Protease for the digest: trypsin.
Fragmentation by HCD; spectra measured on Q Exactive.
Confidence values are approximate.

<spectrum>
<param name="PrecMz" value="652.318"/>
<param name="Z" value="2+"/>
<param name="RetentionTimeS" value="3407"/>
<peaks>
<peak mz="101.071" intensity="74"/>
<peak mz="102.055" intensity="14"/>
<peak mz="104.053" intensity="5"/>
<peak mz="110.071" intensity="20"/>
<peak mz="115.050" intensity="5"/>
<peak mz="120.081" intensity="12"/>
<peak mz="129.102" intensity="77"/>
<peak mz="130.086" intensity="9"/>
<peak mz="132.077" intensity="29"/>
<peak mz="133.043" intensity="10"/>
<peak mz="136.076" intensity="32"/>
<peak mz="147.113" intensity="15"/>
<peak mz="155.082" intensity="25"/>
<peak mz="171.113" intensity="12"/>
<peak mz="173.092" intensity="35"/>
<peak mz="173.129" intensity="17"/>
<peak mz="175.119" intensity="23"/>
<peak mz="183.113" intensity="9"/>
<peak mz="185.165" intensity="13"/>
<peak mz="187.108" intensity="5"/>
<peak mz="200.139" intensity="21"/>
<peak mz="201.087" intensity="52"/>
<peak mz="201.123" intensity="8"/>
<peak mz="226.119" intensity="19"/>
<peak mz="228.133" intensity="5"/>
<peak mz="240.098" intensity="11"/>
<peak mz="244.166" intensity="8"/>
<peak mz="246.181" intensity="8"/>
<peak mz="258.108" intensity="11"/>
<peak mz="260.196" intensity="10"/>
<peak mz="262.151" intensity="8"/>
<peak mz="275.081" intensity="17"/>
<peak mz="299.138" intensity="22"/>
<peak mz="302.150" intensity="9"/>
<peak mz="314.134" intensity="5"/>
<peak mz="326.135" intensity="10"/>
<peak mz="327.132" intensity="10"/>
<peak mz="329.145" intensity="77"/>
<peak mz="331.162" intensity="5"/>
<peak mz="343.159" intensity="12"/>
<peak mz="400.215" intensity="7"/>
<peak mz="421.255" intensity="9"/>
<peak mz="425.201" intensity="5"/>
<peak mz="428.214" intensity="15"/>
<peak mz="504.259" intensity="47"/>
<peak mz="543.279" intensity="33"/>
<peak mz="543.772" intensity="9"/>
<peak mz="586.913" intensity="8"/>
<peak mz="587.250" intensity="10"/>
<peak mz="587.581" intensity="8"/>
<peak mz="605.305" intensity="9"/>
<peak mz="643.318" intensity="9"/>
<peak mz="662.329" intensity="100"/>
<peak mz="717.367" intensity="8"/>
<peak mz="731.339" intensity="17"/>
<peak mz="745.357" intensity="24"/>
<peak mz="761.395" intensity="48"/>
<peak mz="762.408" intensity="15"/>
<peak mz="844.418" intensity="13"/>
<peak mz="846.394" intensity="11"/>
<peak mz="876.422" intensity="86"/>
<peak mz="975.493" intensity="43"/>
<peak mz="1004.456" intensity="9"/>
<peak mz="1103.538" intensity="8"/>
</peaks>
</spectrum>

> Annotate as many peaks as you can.
y1 at 175.119, y4 at 504.259, y5 at 605.305, y6 at 662.329, y7 at 761.395, y8 at 876.422, y9 at 975.493, y10 at 1103.538, b2 at 201.087, b3 at 329.145, b4 at 428.214, y10-H2O^2 at 543.279, y10-NH3^2 at 543.772, a2 at 173.092, prec-H2O^2 at 643.318, internal QV-CO at 200.139, internal QV at 228.133, internal EQ-H2O at 240.098, internal EQ at 258.108, internal QVD at 343.159, imm(Q) at 101.071, imm(E) at 102.055, imm(M) at 104.053

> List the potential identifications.
  AEQVDVGTPTMR: almost certain

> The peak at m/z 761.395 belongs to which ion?
The ion at m/z 761.395 is y7, corresponding to the last 7 residues (VGTPTMR), charge 1+.

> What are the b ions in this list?
b2, b3 and b4.